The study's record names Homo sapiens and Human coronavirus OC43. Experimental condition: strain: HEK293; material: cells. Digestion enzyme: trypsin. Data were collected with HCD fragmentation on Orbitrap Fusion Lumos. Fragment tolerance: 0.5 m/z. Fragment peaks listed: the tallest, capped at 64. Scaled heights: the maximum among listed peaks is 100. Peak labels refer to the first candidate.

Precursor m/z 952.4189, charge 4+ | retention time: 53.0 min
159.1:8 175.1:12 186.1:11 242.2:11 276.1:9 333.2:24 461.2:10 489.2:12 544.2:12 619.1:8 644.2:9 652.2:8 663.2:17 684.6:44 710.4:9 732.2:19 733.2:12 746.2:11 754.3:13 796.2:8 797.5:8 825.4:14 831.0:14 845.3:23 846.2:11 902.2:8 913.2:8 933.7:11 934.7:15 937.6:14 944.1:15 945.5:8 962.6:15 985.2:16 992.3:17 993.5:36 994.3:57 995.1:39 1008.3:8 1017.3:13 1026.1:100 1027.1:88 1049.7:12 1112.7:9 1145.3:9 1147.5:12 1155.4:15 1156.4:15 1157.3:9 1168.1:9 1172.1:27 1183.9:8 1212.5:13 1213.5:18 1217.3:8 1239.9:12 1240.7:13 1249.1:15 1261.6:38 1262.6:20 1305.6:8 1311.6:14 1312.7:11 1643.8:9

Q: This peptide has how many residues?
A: Peptide length = 33 residues.

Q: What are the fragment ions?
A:
175.1,y1
619.1,b5
684.6,b12^2 or y18^3
732.2,b6
754.3,y12^2 or y20-H2O^3
796.2,y6
845.3,b7
846.2,b7 M+1
933.7,y16^2
992.3,b8
1026.1,y18^2
1112.7,y29^3
1145.3,y9
1155.4,b9
1212.5,b10
1240.7,y32^3
1311.6,b11
1312.7,b11 M+1

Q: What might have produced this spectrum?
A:
  SSC[Carbamidomethyl]HFLLFYGVGC[Carbamidomethyl]DIPSSGNTSQM[Oxidation]SM[Oxidation]DHEELLR 99%

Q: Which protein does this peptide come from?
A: Neurofibromin (NF1, P21359, Homo sapiens), residues 620 to 652.

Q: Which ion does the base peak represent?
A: m/z 1026.1 represents y18^2, namely the last 18 residues (PSSGNTSQMSMDHEELLR), charge 2+.

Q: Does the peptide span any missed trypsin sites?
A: Zero missed sites.